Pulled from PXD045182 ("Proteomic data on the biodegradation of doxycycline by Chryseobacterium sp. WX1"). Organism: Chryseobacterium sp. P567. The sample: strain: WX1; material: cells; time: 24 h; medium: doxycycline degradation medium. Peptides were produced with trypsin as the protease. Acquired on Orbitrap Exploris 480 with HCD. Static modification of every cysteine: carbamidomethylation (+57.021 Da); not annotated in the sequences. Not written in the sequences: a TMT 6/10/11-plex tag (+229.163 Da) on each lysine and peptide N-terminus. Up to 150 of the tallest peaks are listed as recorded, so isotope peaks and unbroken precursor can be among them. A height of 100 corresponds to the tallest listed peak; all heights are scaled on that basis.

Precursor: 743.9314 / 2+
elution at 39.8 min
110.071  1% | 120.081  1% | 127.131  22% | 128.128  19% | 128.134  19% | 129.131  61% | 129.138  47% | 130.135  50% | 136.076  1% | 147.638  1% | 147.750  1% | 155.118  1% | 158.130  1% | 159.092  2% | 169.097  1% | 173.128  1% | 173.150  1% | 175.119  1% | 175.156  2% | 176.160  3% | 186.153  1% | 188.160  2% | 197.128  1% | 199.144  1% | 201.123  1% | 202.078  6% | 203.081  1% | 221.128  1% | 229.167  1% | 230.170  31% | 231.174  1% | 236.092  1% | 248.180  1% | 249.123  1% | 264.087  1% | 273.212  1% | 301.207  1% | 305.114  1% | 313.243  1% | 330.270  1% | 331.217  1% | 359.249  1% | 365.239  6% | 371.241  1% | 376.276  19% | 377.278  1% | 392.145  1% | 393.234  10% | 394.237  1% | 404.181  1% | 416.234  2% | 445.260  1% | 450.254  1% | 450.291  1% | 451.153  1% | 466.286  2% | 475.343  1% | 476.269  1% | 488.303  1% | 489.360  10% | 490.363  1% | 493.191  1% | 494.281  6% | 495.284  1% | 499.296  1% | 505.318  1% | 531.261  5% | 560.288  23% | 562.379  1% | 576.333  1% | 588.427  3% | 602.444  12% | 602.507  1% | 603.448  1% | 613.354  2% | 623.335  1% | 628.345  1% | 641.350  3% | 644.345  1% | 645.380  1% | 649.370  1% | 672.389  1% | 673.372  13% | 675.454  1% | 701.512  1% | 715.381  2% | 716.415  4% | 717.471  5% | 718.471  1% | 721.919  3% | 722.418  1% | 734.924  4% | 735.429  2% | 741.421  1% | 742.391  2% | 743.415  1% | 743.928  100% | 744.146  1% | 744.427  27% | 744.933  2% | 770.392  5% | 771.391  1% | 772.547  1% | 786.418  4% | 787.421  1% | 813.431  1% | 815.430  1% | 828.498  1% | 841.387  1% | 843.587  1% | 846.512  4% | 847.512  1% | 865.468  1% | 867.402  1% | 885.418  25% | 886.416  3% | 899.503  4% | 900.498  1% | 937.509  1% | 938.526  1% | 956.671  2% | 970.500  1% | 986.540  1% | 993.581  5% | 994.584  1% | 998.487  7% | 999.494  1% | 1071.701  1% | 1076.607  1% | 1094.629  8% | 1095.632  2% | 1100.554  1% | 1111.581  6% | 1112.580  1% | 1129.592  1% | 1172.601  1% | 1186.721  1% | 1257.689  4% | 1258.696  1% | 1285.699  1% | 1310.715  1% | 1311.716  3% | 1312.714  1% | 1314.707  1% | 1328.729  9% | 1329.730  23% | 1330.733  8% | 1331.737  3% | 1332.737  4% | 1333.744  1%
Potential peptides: {"YTFEDILK": "very strong"}
Formula: C65[13C]8H113N11[15N]2O19; Calculated mass: 1485.8485 Da; Precursor error: -0.2 ppm; Backbone bonds with an ion: 7 of 7; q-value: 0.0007; From protein: MORN repeat variant (EU348_11705, A0A411DN61); Residues: 135-142; Stretches of unproven order: none
Matched peaks:
F immonium	120.081
reporter	127.131
reporter	128.128
reporter	128.134
reporter	129.131
reporter	129.138
reporter	130.135
Y immonium	136.076
internal TF-CO	221.128
intact tag	230.170
intact tag+i	231.174
internal TF	249.123
y(1)-NH3	359.249
a(1)	365.239
y(1)	376.276
y(1)+i	377.278
internal FED	392.145
b(1)	393.234
b(1)+i	394.237
a(2)	466.286
b(2)-H2O	476.269
y(2)	489.360
y(2)+i	490.363
internal TFED	493.191
b(2)	494.281
b(2)+i	495.284
y(3)	602.444
y(3)+i	603.448
a(3)	613.354
b(3)-H2O	623.335
b(3)	641.350
y(4)	717.471
y(4)+i	718.471
precursor-H2O^2	734.924
precursor-H2O^2+i	735.429
precursor^2	743.928
precursor^2+i	744.427
precursor^2+2i	744.933
b(4)	770.392
b(4)+i	771.391
y(5)-H2O	828.498
y(5)	846.512
y(5)+i	847.512
b(5)-H2O	867.402
b(5)	885.418
b(5)+i	886.416
y(6)	993.581
y(6)+i	994.584
y(7)	1094.629
y(7)+i	1095.632
b(7)	1111.581
b(7)+i	1112.580
Likely also present: ADDLAAIVIK (2+, m/z 743.97): b(2) 416.234, b(3) 531.261, y(3) 588.427, b(4) 644.345, y(4) 701.512, b(5) 715.381, y(5) 772.547, b(6) 786.418, y(6) 843.587, b(7) 899.503, y(7) 956.671, y(8) 1071.701, y(9) 1186.721